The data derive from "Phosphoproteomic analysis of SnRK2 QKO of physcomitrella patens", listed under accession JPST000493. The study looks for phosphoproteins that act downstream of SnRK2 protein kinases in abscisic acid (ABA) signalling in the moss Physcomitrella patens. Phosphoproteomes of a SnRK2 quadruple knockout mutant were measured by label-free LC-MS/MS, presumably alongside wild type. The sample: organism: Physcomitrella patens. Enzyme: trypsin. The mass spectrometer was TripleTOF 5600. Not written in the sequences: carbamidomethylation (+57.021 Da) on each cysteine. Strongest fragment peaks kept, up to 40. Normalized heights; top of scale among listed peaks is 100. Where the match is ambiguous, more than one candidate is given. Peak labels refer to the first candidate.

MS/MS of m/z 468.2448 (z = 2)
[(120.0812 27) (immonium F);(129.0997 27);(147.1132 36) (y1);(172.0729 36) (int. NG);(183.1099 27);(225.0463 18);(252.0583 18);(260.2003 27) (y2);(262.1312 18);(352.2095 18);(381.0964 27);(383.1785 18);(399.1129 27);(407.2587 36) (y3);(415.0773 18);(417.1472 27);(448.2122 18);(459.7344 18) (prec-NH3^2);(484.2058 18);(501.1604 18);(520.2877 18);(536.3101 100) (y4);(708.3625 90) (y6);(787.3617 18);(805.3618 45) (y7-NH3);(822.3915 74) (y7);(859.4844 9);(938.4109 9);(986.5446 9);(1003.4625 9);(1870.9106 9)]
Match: LNGDEFIK
Chance of being right: 0.99
Modified residues: none; Formula: C42H66N10O14; Mass error: -1.0 ppm; Backbone bonds with an ion: 6 of 7; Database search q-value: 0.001; Measured neutral mass: 934.475 Da